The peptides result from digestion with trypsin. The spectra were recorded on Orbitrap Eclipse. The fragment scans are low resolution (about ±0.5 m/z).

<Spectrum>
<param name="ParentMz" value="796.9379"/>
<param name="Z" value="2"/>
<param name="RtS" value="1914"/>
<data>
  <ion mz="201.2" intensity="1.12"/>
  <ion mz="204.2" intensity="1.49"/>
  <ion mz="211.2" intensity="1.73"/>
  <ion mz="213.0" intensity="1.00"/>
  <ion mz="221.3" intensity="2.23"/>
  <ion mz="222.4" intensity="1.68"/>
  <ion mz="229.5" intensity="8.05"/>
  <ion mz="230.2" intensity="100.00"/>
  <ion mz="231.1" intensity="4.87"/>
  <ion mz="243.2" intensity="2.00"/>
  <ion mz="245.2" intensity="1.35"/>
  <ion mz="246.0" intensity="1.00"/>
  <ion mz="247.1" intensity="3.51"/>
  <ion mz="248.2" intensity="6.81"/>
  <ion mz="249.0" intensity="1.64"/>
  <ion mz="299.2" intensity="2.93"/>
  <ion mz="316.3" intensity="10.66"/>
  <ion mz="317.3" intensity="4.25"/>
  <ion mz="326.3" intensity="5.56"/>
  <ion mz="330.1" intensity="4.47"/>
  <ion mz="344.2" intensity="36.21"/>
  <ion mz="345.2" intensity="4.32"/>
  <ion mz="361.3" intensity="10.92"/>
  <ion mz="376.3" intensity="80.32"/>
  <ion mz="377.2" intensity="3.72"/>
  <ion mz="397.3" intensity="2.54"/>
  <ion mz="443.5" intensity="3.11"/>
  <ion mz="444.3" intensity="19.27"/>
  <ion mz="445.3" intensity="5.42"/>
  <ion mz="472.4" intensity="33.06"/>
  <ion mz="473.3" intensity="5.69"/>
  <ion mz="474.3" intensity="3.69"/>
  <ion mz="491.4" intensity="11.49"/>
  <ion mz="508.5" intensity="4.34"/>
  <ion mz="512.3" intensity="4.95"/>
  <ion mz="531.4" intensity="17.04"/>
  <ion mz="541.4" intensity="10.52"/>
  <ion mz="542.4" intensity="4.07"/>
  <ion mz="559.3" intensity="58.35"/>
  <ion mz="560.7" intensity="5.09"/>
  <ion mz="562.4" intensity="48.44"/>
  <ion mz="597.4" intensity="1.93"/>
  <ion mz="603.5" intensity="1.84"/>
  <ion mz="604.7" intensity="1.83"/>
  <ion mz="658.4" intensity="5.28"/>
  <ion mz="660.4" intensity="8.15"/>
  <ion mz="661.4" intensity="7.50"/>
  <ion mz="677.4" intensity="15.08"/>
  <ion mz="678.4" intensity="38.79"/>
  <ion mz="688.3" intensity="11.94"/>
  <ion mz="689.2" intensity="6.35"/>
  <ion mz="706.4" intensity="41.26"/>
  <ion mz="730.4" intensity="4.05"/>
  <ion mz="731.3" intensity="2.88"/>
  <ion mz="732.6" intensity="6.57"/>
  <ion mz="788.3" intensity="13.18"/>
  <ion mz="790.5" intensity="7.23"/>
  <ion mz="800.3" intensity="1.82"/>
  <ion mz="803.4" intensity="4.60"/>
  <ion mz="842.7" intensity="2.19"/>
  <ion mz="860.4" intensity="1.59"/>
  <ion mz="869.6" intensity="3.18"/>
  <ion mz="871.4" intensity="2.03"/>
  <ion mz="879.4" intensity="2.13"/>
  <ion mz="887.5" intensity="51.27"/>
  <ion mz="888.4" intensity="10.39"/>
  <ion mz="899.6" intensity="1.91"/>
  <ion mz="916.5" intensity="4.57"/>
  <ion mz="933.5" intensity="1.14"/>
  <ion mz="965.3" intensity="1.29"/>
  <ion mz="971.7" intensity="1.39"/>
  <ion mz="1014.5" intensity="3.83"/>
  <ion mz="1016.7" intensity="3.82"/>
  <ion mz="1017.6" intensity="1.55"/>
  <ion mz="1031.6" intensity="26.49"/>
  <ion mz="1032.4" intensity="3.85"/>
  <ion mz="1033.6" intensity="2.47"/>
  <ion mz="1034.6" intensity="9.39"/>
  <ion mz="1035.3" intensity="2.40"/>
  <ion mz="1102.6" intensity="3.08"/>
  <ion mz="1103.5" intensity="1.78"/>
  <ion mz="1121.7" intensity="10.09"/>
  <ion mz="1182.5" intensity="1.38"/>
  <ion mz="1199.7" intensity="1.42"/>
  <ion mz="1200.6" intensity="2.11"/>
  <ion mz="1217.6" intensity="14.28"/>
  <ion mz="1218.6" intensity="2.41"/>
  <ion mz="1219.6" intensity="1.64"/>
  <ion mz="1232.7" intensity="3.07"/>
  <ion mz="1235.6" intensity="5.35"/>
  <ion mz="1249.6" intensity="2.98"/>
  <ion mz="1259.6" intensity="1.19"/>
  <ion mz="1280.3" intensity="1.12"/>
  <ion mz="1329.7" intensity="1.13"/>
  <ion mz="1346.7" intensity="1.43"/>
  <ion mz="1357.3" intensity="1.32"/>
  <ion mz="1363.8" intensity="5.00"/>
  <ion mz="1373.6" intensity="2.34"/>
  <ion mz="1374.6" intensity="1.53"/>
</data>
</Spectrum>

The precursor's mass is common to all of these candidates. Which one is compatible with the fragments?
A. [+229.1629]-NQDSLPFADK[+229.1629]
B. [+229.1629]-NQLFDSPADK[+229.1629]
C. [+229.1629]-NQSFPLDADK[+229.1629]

Option C, [+229.1629]-NQSFPLDADK[+229.1629]. Matched b and y ions per candidate: 10 for A, 11 for B and 19 for C.

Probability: 99%
Peak assignments:
316.3: a1+
344.2: b1+
376.3: y1+
377.2: y1+ M+1
444.3: a2+
472.4: b2+
491.4: y2+
531.4: a3+
541.4: b3-H2O+
559.3: b3+
562.4: y3+
660.4: y4-NH3+
677.4: y4+
678.4: a4+
688.3: b4-H2O+
689.2: b4-H2O+ M+1
706.4: b4+
788.3: precursor-H2O++
790.5: y5+
803.4: b5+
869.6: y6-H2O+
887.5: y6+
888.4: y6+ M+1
916.5: b6+
1014.5: b7-NH3+
1031.6: b7+
1032.4: b7+ M+1
1034.6: y7+
1102.6: b8+
1103.5: b8+ M+1
1121.7: y8+
1200.6: b9-NH3+
1217.6: b9+
1218.6: b9+ M+1
1232.7: y9-NH3+